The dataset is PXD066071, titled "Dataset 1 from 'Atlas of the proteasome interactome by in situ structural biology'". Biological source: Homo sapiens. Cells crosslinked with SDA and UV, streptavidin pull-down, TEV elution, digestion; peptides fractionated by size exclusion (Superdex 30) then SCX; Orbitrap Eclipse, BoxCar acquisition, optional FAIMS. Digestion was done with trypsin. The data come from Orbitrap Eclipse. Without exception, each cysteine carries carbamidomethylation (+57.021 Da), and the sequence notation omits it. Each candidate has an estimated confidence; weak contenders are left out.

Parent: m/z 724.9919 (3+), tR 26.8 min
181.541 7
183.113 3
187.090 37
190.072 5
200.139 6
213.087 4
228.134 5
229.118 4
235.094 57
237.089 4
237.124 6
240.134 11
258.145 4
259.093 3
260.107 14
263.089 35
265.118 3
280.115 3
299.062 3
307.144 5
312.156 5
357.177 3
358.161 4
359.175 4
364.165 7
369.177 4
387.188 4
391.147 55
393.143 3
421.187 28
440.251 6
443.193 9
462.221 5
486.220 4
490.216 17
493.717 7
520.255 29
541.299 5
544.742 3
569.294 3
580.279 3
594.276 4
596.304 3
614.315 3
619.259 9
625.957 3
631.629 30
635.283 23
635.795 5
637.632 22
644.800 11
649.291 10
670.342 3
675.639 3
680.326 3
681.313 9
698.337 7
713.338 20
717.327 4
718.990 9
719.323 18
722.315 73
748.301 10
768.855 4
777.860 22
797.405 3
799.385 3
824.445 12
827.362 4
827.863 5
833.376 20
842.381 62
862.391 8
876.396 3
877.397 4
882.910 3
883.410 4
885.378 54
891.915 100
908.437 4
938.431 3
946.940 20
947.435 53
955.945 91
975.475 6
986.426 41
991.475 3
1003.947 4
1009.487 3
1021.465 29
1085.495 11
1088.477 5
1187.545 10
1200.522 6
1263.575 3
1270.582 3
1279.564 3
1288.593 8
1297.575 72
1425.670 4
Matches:
#1 MMQVEEKPDVTYSDVGGCK (confidence 0.99)
Formula: C90H145N23O33S3 | Theoretical neutral mass: 2171.9537 Da | Precursor mass error: +0.1 ppm | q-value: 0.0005 | Protein match: 26S proteasome regulatory subunit 7 (PSMC2, P35998) | Species: Homo sapiens | Measured neutral mass: 2171.954 Da | Cleavage: one end was not made by the enzyme
Ion assignments: 307.144 -> y2, 364.165 -> y3, 421.187 -> y4, 520.255 -> y5, 635.283 -> y6, 722.315 -> y7, 885.378 -> y8, 443.193 -> y8++, 986.426 -> y9, 493.717 -> y9++, 1085.495 -> y10, 1200.522 -> y11, 1297.575 -> y12, 649.291 -> y12++, 1425.670 -> y13, 713.338 -> y13++, 777.860 -> y14++, 842.381 -> y15++, 891.915 -> y16++, 955.945 -> y17++, 637.632 -> y17+++, 1021.465 -> y18++, 681.313 -> y18+++, 263.089 -> b2, 391.147 -> b3, 490.216 -> b4, 619.259 -> b5, 748.301 -> b6, 876.396 -> b7, 1088.477 -> b9, 544.742 -> b9++, 1187.545 -> b10, 594.276 -> b10++, 1288.593 -> b11, 644.800 -> b11++, 827.362 -> b14++, 1279.564 -> y12-H2O, 768.855 -> y14-H2O++, 833.376 -> y15-H2O++, 882.910 -> y16-H2O++, 883.410 -> y16-NH3++, 946.940 -> y17-H2O++, 947.435 -> y17-NH3++, 1270.582 -> b11-H2O, 635.795 -> b11-H2O++, 717.327 -> b12-H2O++, 235.094 -> a2, 462.221 -> a4, 718.990 -> precursor-H2O+++, 719.323 -> precursor-NH3+++, 200.139 -> QV-CO internal, 213.087 -> PD internal, 228.134 -> QV internal, 229.118 -> VE internal, 237.124 -> TY-CO internal, 240.134 -> EK-H2O internal, 258.145 -> EK internal, 259.093 -> EE internal, 260.107 -> MQ internal, 265.118 -> TY internal, 312.156 -> PDV internal, 357.177 -> QVE internal, 358.161 -> VEE internal, 359.175 -> MQV internal, 369.177 -> EEK-H2O internal, 387.188 -> EEK internal, 440.251 -> KPDV internal, 486.220 -> QVEE internal, 827.863 -> b14++ M+1